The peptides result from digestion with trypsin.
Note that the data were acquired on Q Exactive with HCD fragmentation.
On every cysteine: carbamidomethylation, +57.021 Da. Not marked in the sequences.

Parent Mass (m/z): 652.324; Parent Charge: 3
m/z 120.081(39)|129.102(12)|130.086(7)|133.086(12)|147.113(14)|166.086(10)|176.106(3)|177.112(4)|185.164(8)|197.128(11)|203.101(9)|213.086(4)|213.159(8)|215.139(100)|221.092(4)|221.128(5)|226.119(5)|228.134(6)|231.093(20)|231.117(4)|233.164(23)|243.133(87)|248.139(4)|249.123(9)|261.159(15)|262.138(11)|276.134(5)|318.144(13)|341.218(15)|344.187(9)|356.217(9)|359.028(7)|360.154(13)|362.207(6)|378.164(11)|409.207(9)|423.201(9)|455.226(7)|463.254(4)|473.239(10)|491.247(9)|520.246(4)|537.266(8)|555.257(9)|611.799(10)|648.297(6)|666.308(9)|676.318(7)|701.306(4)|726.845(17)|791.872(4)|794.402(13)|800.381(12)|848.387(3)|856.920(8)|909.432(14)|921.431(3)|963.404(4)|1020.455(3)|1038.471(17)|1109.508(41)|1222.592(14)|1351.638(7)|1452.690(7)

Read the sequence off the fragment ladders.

Precursor neutral mass is 1953.950 Da (m/z 652.324, charge state 3+).

The y series is read from the C-terminus and starts from water plus a proton (19.018):
y1 147.113: +128.095 = K
y2 262.138: +115.025 = D
y3 409.207: +147.069 = F
y4 537.266: +128.059 = Q
y5 666.308: +129.042 = E
y6 794.402: +128.094 = K
y7 909.432: +115.030 = D
y8 1038.471: +129.039 = E
y9 1109.508: +71.037 = A
y10 1222.592: +113.084 = L/I
y11 1351.638: +129.046 = E
y12 1452.690: +101.052 = T
Gap from the last y ion to MH+: 502.27 = residues left unassigned

The b ions, taken from the N-terminus, build up from a proton (1.007):
b2 243.133: +242.126 = a mass that would fit E + L/I, or K + N
b3 356.217: +113.084 = L/I

Between the cleavages of b 356.217 and y 1452.690, by the precursor mass: 147.06 = F

From these steps alone: <242.126>LFTELAEDKEQFDK. Leu and Ile weigh the same, so both are written L.

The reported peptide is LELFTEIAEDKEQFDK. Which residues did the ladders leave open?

242.126: LE, 242.127 by calculation
Total: 1953.957 Da calculated, 1953.950 Da from the precursor.

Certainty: confident
Assignments: 147.11 y1; 262.14 y2; 409.21 y3; 537.27 y4; 666.31 y5; 794.40 y6; 909.43 y7; 1038.47 y8; 1109.51 y9; 555.26 y9 2+; 1222.59 y10; 611.80 y10 2+; 1351.64 y11; 676.32 y11 2+; 1452.69 y12; 726.85 y12 2+; 800.38 y13 2+; 856.92 y14 2+; 243.13 b2; 356.22 b3; 129.10 y1-H2O; 130.09 y1-NH3; 648.30 y5-H2O; 1020.46 y8-H2O; 791.87 y13-NH3 2+; 215.14 a2; 221.13 internal-FT-CO; 233.16 internal-LF-CO; 248.14 internal-QF-CO; 249.12 internal-FT; 261.16 internal-LF; 276.13 internal-QF; 360.15 internal-FTE-H2O; 362.21 internal-LFT; 378.16 internal-FTE; 491.25 internal-ELFT; 120.08 imm. F